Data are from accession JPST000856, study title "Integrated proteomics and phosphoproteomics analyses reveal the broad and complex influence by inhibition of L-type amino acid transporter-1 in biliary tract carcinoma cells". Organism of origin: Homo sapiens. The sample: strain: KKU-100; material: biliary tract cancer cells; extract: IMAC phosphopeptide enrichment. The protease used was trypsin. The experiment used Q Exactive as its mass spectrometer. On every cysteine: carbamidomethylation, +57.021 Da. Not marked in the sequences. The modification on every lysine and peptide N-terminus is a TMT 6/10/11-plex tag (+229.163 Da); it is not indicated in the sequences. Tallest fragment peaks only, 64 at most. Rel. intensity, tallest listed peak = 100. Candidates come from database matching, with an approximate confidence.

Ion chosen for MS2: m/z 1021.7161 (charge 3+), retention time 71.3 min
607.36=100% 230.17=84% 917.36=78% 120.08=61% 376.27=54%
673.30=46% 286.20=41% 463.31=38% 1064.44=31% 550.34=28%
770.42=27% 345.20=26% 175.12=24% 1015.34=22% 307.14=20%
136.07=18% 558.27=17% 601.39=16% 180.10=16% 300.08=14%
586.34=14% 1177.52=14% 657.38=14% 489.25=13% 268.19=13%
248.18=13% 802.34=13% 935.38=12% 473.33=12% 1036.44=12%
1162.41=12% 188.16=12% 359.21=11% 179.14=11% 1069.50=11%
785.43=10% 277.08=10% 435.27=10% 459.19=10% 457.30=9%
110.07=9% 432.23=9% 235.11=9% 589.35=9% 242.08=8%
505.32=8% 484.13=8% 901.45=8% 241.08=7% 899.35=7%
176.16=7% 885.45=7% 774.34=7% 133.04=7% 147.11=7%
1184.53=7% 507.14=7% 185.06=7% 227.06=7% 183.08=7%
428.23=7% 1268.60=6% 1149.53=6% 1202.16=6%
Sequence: DSGS[Phospho]DEDFLM[Oxidation]EDDDDS[Phospho]DYGSSK
Certainty: very high, 99%
Alternative assignments: -
Modifications: phosphorylation on S4, oxidation on M10 and phosphorylation on S16; Share of listed intensity explained: 63%; Backbone bonds with an ion: 11 of 21; Organism: Homo sapiens; Precursor neutral mass: 3062.126 Da; Order not fixed by the main ion series: S4-D7, L9-S16
Peak annotations: 607.36 (y4); 230.17 (whole tag); 917.36 (b7-H3PO4); 120.08 (imm. F); 376.27 (y1); 673.30 (b5-H3PO4); 463.31 (y2); 1064.44 (b8-H3PO4); 550.34 (y3); 770.42 (y5); 345.20 (b1); 1015.34 (b7); 136.07 (imm. Y); 558.27 (b4-H3PO4); 1177.52 (b9-H3PO4); 489.25 (b3); 802.34 (b6-H3PO4); 1162.41 (b8); 1069.50 (y8-H3PO4); 277.08 (int M[Oxidation]E); 432.23 (b2); 589.35 (y4-H2O); 885.45 (y6); 1184.53 (y9-H3PO4); 507.14 (int M[Oxidation]EDD)